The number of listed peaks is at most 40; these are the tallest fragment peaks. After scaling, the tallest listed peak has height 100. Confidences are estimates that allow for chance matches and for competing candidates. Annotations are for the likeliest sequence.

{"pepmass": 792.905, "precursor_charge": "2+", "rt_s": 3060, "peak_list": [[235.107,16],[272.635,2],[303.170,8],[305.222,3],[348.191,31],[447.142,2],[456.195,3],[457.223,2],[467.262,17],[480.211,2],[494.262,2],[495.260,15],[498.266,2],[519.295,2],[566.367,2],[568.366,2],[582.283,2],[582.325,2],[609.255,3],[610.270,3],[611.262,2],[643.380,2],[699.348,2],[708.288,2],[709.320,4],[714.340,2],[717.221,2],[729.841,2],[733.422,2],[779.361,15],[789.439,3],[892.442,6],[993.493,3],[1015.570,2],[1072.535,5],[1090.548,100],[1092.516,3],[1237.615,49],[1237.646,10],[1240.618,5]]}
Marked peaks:
* 480.211 = y4
* 609.255 = y5 +E
* 779.361 = y7 +AV
* 892.442 = y8 +L
* 993.493 = y9 +T
* 1090.548 = y10 +P
* 1237.615 = y11 +F
* 235.107 = b2 +YA
* 348.191 = b3 +I
* 495.260 = b4 +F
* 1072.535 = y10-H2O
* 467.262 = a4
Shortlist:
1) YAIFPTLAVEMSDK, 99%
Modifications: none | Molecular formula: C73H113N15O22S | Backbone bonds with an ion: 8 of 13 | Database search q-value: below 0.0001 | From protein: Ferrichrome-iron receptor (CCNA_01856, A0A0H3C999) | Position in protein: 262-275 | Protein's organism: Caulobacter vibrioides | Precursor neutral mass: 1583.795 Da | Order not shown by the fragments: Y1-A2, A8-V9, M11-K14

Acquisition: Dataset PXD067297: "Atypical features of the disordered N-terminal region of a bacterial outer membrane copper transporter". The biological source of the sample is Caulobacter vibrioides NA1000. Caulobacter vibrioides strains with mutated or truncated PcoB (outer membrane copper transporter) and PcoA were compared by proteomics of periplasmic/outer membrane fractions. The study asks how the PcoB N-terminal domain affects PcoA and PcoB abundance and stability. Recorded for this sample: strain: NA1000; medium: PYE. The digestion used trypsin. MS instrument: timsTOF Pro.